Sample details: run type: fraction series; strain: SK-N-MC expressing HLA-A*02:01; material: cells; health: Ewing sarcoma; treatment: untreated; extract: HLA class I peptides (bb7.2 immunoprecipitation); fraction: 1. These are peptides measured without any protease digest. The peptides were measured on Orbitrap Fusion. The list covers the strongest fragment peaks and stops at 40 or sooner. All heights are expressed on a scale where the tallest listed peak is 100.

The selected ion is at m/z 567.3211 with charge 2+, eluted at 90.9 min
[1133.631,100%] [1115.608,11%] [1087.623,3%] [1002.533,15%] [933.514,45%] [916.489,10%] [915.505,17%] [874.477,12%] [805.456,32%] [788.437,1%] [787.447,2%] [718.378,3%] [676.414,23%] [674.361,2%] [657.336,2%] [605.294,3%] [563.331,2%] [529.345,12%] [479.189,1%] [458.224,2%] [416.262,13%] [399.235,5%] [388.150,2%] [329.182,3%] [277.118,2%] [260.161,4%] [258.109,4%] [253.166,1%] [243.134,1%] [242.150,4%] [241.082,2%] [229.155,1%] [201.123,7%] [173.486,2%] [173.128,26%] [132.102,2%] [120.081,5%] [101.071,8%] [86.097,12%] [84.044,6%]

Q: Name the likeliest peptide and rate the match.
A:
* SLQEFLRQL (99%)

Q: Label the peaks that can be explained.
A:
84.04  imm E-H2O
86.10  imm L/I
101.07  imm Q
120.08  imm F
132.10  y(1)+
173.13  a(2)+
201.12  b(2)+
242.15  y(2)-H2O+
243.13  y(2)-NH3+
258.11  int(QE)
260.16  y(2)+
277.12  int(EF)
329.18  b(3)+
399.24  y(3)-NH3+
416.26  y(3)+
458.22  b(4)+
529.35  y(4)+
605.29  b(5)+
676.41  y(5)+
718.38  b(6)+
787.45  y(6)-H2O+
788.44  y(6)-NH3+
805.46  y(6)+
874.48  b(7)+
915.51  y(7)-H2O+
916.49  y(7)-NH3+
933.51  y(7)+
1002.53  b(8)+
1133.63  prec+

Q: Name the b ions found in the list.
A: b2, b3, b4, b5, b6, b7 and b8.

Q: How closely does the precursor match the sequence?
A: theoretical_mz=567.3193; error=+3.2 ppm.